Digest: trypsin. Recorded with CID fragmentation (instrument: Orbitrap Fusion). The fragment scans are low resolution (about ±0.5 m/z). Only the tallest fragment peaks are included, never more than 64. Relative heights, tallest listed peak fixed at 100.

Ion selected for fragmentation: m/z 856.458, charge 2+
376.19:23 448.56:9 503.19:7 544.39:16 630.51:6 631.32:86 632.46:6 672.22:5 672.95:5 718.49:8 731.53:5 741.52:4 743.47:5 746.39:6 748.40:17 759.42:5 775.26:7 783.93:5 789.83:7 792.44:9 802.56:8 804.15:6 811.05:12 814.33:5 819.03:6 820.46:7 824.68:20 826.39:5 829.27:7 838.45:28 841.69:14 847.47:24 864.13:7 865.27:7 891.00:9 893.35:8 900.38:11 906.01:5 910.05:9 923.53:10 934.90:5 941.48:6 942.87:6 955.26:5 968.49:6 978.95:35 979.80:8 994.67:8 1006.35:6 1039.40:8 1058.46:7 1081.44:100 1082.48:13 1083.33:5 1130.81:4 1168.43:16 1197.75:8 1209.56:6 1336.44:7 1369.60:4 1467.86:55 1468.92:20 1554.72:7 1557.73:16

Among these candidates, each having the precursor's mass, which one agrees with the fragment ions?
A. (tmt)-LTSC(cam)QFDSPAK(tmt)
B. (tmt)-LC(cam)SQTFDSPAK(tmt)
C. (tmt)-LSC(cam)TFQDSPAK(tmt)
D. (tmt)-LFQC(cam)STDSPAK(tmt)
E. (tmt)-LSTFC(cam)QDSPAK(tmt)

Option B: (tmt)-LC(cam)SQTFDSPAK(tmt).

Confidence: 99%
Fragment assignments:
y1 376.19
y3 544.39
y4 631.32
y5 746.39
y6 893.35
y7 994.67
y9 1209.56
y10 1369.60
b2 503.19
b4 718.49
b7 1081.44
b8 1168.43
b10 1336.44
p-18^2 847.47
y4 iso1 632.46
b7 iso1 1082.48